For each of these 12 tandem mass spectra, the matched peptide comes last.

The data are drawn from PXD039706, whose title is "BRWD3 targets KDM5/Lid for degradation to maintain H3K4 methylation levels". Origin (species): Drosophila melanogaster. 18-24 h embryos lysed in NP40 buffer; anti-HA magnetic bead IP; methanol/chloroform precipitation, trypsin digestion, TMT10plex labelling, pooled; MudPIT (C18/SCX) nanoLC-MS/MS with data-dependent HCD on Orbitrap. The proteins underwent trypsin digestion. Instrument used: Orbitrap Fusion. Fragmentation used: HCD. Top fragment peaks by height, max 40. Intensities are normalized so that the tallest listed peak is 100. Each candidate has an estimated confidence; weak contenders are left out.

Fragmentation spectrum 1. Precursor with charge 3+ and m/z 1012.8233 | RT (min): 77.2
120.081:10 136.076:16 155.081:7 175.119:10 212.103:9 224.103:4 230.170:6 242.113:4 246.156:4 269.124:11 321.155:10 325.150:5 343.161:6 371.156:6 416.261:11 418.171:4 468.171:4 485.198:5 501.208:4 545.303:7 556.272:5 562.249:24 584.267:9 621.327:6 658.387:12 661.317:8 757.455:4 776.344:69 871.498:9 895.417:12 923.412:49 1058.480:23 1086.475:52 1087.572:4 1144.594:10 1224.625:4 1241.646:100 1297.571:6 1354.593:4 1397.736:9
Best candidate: [TMT6plex]-C[Carbamidomethyl]GDVDFYPNGPSTGVPGSENVIEAVAR - confident, 99%
Mods: a TMT 6/10/11-plex tag on the N-terminus and carbamidomethylation on C1; Matched intensity: 95%
Peak assignments: 175.12 = y1, 246.16 = y2, 416.26 = y4, 545.30 = y5, 658.39 = y6, 757.46 = y7, 871.50 = y8, 1087.57 = y10, 1144.59 = y11, 1241.65 = y12, 621.33 = y12(2+), 1397.74 = y14, 562.25 = b3, 661.32 = b4, 776.34 = b5, 923.41 = b6, 1086.48 = b7, 1297.57 = b9, 1354.59 = b10, 1224.63 = y12-17, 895.42 = a6, 1058.48 = a7, 155.08 = internal GP, 212.10 = internal PN, 224.10 = internal GPS-18, 242.11 = internal GPS, 269.12 = internal PNG, 325.15 = internal ENV-18, 343.16 = internal ENV, 371.16 = internal PGSE, 485.20 = internal PGSEN, 584.27 = internal PGSENV, 120.08 = imm. F, 136.08 = imm. Y, 230.17 = whole tag

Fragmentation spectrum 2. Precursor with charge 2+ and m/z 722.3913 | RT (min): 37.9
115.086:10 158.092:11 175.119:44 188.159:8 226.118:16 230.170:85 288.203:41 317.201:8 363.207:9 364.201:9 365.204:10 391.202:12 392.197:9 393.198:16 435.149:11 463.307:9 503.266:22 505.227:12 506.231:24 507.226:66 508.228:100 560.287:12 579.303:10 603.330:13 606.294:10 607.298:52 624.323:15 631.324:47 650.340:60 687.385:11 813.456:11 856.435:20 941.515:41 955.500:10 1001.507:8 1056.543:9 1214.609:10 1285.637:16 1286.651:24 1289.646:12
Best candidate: [TMT6plex]-SADGAPQVTVNR - confident, 99%
Mods: a TMT 6/10/11-plex tag on the N-terminus; Matched intensity: 38%
Peak assignments: 175.12 = y1, 813.46 = y7, 941.52 = y9, 317.20 = b1, 503.27 = b3, 560.29 = b4, 631.32 = b5, 856.44 = b7, 955.50 = b8, 1056.54 = b9, 158.09 = y1-17, 603.33 = a5, 226.12 = internal GAP, 230.17 = whole tag

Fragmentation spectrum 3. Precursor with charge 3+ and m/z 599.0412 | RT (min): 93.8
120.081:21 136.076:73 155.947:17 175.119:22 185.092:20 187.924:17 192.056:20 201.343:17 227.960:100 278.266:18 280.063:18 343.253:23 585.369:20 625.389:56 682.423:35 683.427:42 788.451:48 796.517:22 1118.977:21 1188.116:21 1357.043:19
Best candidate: [TMT6plex]-LPNAYIVLPSLLPR - probable, 90%
Mods: a TMT 6/10/11-plex tag on the N-terminus; Matched intensity: 46%
Peak assignments: 175.12 = y1, 585.37 = y5, 682.42 = y6, 343.25 = b1, 625.39 = b4, 788.45 = b5, 185.09 = internal PS, 136.08 = imm. Y

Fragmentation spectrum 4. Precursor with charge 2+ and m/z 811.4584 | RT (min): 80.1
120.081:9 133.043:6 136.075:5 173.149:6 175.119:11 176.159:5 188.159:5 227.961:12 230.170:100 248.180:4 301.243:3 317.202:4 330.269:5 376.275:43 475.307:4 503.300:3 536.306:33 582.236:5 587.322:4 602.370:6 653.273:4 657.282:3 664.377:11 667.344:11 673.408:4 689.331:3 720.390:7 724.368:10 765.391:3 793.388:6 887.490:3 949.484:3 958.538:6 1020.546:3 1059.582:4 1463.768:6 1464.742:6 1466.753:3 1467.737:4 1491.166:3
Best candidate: [TMT6plex]-SSVVALGDTLFQR - confident, 99%
Mods: a TMT 6/10/11-plex tag on the N-terminus; Matched intensity: 44%
Peak assignments: 175.12 = y1, 664.38 = y5, 1020.55 = y9, 317.20 = b1, 503.30 = b3, 602.37 = b4, 673.41 = b5, 958.54 = b8, 1059.58 = b9, 475.31 = a3, 120.08 = imm. F, 230.17 = whole tag

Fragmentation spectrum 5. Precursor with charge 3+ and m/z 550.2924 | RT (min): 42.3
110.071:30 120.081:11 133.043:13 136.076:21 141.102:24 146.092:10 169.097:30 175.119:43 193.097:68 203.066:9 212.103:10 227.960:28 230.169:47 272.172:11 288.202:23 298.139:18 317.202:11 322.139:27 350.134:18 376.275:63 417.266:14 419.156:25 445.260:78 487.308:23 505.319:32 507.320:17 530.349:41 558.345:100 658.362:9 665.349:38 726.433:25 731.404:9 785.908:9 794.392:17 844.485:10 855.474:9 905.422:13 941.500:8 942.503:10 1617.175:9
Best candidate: [TMT6plex]-SQLPAEEC[Carbamidomethyl]EK[TMT6plex] - confident, 99%
Mods: a TMT 6/10/11-plex tag on the N-terminus, carbamidomethylation on C8 and a TMT 6/10/11-plex tag on K10; Matched intensity: 59%
Peak assignments: 376.28 = y1, 505.32 = y2, 665.35 = y3, 794.39 = y4, 317.20 = b1, 445.26 = b2, 558.35 = b3, 726.43 = b5, 855.47 = b6, 487.31 = y2-18, 905.42 = y5-18, 417.27 = a2, 530.35 = a3, 141.10 = internal PA-28, 169.10 = internal PA, 298.14 = internal PAE, 133.04 = imm. C(cam), 230.17 = whole tag

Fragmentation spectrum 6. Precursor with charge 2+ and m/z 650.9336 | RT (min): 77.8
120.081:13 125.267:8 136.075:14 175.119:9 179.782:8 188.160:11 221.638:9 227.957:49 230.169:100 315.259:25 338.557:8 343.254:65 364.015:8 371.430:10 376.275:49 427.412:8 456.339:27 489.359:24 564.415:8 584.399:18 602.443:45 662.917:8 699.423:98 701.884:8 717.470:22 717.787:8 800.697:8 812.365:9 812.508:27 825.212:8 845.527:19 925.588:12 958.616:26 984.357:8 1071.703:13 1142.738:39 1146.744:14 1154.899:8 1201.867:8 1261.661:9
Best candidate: [TMT6plex]-LIQDIIK[TMT6plex] - confident, 99%
Mods: a TMT 6/10/11-plex tag on the N-terminus and a TMT 6/10/11-plex tag on K7; Matched intensity: 64%
Peak assignments: 376.28 = y1, 489.36 = y2, 602.44 = y3, 717.47 = y4, 845.53 = y5, 958.62 = y6, 343.25 = b1, 456.34 = b2, 584.40 = b3, 699.42 = b4, 812.51 = b5, 925.59 = b6, 315.26 = a1, 230.17 = whole tag

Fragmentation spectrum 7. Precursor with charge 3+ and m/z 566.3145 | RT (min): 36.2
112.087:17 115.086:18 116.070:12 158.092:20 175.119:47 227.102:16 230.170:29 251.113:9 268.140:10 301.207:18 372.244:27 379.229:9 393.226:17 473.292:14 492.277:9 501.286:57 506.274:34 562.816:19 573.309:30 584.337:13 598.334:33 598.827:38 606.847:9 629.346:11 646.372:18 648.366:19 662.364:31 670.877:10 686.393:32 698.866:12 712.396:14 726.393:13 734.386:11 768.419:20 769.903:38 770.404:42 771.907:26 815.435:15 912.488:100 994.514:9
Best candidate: [TMT6plex]-AAEQRPEIAQQAR - confident, 99%
Mods: a TMT 6/10/11-plex tag on the N-terminus; Matched intensity: 71%
Peak assignments: 175.12 = y1, 573.31 = y5, 686.39 = y6, 815.44 = y7, 912.49 = y8, 598.83 = y10(2+), 698.87 = y12(2+), 301.21 = b1, 372.24 = b2, 501.29 = b3, 629.35 = b4, 393.23 = b5(2+), 506.27 = b7(2+), 562.82 = b8(2+), 598.33 = b9(2+), 662.36 = b10(2+), 726.39 = b11(2+), 158.09 = y1-17, 768.42 = b5-17, 994.51 = b7-17, 473.29 = a3, 227.10 = internal PE, 112.09 = imm. R-17, 230.17 = whole tag

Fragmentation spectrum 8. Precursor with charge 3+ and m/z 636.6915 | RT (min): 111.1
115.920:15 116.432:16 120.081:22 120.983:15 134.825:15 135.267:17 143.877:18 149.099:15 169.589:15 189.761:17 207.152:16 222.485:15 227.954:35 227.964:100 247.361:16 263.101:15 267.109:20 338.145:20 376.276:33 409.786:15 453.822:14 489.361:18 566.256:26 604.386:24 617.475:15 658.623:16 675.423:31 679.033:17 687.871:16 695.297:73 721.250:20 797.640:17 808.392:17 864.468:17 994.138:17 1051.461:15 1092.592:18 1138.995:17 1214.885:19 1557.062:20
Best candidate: [Acetyl]-SHAIDELQAIIADLK[TMT6plex] - confident, 99%
Mods: acetylation on the N-terminus and a TMT 6/10/11-plex tag on K15; Matched intensity: 28%
Peak assignments: 376.28 = y1, 489.36 = y2, 604.39 = y3, 675.42 = y4, 267.11 = b2, 338.15 = b3, 566.26 = b5, 695.30 = b6

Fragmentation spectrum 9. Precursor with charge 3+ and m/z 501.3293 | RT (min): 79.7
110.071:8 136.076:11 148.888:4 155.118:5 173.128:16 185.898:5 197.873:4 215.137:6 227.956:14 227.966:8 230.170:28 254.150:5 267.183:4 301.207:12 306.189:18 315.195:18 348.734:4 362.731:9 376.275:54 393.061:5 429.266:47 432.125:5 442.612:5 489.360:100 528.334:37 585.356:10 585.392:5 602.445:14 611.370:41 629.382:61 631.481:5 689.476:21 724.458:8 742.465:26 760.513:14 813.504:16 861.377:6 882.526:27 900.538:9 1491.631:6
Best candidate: [TMT6plex]-AQVTLASILK[TMT6plex] - confident, 99%
Mods: a TMT 6/10/11-plex tag on the N-terminus and a TMT 6/10/11-plex tag on K10; Matched intensity: 73%
Peak assignments: 376.28 = y1, 489.36 = y2, 602.45 = y3, 689.48 = y4, 760.51 = y5, 301.21 = b1, 429.27 = b2, 528.33 = b3, 629.38 = b4, 742.47 = b5, 813.50 = b6, 900.54 = b7, 611.37 = b4-18, 724.46 = b5-18, 882.53 = b7-18, 230.17 = whole tag

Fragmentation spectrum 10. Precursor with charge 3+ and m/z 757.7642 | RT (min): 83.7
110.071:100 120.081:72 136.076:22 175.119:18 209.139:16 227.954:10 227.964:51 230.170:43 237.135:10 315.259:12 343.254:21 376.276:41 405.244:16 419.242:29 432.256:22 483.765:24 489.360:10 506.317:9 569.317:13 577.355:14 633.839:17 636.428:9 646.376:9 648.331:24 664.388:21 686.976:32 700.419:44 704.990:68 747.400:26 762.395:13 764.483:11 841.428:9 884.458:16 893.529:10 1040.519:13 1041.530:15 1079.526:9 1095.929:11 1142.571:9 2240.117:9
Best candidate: [TMT6plex]-LTQQHELGEIEQFLK[TMT6plex] - confident, 99%
Mods: a TMT 6/10/11-plex tag on the N-terminus and a TMT 6/10/11-plex tag on K15; Matched intensity: 46%
Peak assignments: 376.28 = y1, 489.36 = y2, 636.43 = y3, 764.48 = y4, 893.53 = y5, 343.25 = b1, 700.42 = b4, 419.24 = b5(2+), 483.77 = b6(2+), 315.26 = a1, 110.07 = imm. H, 120.08 = imm. F, 230.17 = whole tag

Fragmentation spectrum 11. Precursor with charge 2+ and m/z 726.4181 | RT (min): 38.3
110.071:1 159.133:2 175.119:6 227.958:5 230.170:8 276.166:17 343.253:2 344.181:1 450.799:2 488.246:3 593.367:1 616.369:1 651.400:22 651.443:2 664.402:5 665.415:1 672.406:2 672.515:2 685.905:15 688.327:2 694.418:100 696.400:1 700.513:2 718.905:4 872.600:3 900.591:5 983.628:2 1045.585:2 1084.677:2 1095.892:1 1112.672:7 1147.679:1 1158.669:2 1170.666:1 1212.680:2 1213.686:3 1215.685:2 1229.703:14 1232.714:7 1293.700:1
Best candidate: [TMT6plex]-LK[TMT6plex]AEM[Oxidation]ETR - probable, 90%
Mods: a TMT 6/10/11-plex tag on the N-terminus, a TMT 6/10/11-plex tag on K2 and oxidation on M5; Matched intensity: 62%
Peak assignments: 175.12 = y1, 276.17 = y2, 343.25 = b1, 700.51 = b2, 900.59 = b4, 450.80 = b4(2+), 488.25 = y4-64, 688.33 = y6-64, 1045.59 = y7-64, 983.63 = b5-64, 1112.67 = b6-64, 672.52 = a2, 872.60 = a4, 694.42 = parent-64(2+), 230.17 = whole tag

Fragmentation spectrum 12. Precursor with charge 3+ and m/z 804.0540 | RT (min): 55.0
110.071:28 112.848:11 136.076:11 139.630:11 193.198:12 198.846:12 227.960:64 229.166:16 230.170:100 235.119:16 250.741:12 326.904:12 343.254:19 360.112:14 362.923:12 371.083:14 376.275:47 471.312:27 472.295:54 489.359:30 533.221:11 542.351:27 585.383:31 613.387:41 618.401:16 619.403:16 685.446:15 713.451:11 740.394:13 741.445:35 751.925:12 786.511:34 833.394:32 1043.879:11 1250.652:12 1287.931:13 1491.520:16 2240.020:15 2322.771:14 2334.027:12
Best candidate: [TMT6plex]-LQAAQPTDEC[Carbamidomethyl]PHQFGYYR - probable, 90%
Mods: a TMT 6/10/11-plex tag on the N-terminus and carbamidomethylation on C10; Matched intensity: 36%
Peak assignments: 833.39 = y6, 343.25 = b1, 471.31 = b2, 542.35 = b3, 613.39 = b4, 741.45 = b5, 713.45 = a5, 110.07 = imm. H, 136.08 = imm. Y, 230.17 = whole tag